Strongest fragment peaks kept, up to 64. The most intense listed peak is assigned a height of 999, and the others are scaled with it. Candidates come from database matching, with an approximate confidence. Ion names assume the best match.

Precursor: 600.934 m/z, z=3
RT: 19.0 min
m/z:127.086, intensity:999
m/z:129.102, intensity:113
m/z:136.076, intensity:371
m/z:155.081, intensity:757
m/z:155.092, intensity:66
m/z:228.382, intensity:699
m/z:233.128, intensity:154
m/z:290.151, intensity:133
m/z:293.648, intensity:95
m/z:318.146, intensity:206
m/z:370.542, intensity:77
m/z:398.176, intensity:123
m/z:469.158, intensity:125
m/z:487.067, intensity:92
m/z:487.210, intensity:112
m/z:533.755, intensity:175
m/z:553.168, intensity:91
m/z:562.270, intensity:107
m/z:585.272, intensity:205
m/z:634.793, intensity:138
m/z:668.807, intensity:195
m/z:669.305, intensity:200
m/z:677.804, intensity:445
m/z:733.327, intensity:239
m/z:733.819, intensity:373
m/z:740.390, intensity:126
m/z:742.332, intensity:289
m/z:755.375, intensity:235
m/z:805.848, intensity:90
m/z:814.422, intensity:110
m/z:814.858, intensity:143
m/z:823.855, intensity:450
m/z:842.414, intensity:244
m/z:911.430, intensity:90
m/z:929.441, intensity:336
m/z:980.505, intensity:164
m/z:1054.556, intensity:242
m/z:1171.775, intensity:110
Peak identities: 585.272 y5 | 755.375 y7 +GL | 842.414 y8 +S | 929.441 y9 +S | 533.755 y10 2+ +H | 562.270 y11 2+ +G | 677.804 y14 2+ +SGS | 742.332 y15 2+ +E | 823.855 y16 2+ +Y | 155.081 b2 +GP | 318.146 b3 +Y | 911.430 y9-H2O | 668.807 y14-H2O 2+ | 669.305 y14-NH3 2+ | 733.327 y15-H2O 2+ | 733.819 y15-NH3 2+ | 814.858 y16-H2O 2+ | 127.086 a2 | 290.151 a3 | 136.076 Y immonium
Peptide: GPYESGSGHSSGLGHRES
Reliability: very strong
Calculated monoisotopic mass: 1799.7823 Da
Share of listed intensity explained: 69%
Precursor neutral mass: 1799.780 Da
Peptide ends: one end was not made by the enzyme
Order not fixed by the main ion series: G1-P2, S5-S7, G12-L13, G14-S18

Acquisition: Organisms in this study: Homo sapiens and Mus musculus. Conditions of this sample: material: differentiated dopaminergic neurons. Digestion of the proteins employed trypsin. Fragmentation was carried out by HCD, with Orbitrap Exploris 480 as the instrument.